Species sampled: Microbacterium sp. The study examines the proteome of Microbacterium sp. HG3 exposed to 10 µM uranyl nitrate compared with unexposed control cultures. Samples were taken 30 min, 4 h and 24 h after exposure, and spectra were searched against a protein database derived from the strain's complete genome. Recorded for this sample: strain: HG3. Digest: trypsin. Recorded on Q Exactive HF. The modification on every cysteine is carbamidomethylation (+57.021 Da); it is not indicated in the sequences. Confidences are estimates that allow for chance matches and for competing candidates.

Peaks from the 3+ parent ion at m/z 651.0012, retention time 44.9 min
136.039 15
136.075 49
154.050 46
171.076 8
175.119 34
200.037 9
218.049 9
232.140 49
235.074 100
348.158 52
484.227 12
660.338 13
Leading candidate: SM[Oxidation]IIPAM[Oxidation]LGHTIAVHDGR
Reliability: probable
Calculated monoisotopic mass: 1949.9815 Da
Mass error: +0.1 ppm
Explained intensity: 65%
Cleavages seen: 5 of 17
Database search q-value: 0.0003
Neutral mass: 1949.982 Da
Explained peaks: 235.074: b2, 348.158: b3, 232.140: y2, 175.119: y1, 484.227: y4, 171.076: b2-CH4SO